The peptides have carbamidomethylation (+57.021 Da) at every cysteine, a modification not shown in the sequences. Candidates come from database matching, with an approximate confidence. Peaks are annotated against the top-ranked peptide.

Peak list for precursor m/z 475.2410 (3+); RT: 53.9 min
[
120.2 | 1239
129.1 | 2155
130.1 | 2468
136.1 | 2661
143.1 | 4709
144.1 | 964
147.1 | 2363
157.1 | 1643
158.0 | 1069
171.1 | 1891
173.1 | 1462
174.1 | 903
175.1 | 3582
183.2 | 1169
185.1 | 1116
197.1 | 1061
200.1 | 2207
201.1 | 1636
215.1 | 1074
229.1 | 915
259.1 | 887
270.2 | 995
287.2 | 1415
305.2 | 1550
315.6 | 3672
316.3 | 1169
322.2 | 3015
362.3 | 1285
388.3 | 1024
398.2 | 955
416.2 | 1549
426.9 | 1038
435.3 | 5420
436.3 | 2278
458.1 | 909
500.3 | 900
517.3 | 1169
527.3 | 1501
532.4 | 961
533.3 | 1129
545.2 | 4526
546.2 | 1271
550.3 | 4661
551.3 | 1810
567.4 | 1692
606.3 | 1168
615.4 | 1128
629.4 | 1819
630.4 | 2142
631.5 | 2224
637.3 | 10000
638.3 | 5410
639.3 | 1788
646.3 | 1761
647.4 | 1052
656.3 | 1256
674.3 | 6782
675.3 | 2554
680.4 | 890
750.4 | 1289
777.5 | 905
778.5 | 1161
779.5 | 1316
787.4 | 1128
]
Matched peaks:
157.1 → y1-H2O
175.1 → y1
200.1 → b2
270.2 → b3-NH3
287.2 → b3
305.2 → y2-NH3
322.2 → y2
398.2 → b4-H2O
416.2 → b4
435.3 → y3
527.3 → b5-H2O
533.3 → y4-NH3
545.2 → b5
546.2 → b5 13C
550.3 → y4
551.3 → y4 13C
637.3 → y5
638.3 → y5 13C
656.3 → b6-H2O
674.3 → b6
675.3 → b6 13C
750.4 → y6
787.4 → b7
Candidate peptides: {"GK[Methyl]SEEELSDLFR": "90%"}
Calculated mass: 1422.6991 Da
Intensity explained: 51%
Bond coverage: 10 of 11
Protein: Troponin C, slow skeletal and cardiac muscles (TNNC1, P63316)
Residues: 91-102
Organism: Homo sapiens
Observed mass: 1422.701 Da

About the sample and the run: The sample was obtained from Homo sapiens. Recorded for this sample: material: endomyocardial biopsy, amyloid-rich microdissected area; clinical group: cardiac amyloidosis; extract: S-Trap tryptic digest. The peptides come from proteins digested with trypsin. Note that the data were acquired on Orbitrap Fusion with HCD fragmentation. Fragment m/z values are accurate only to about 0.5.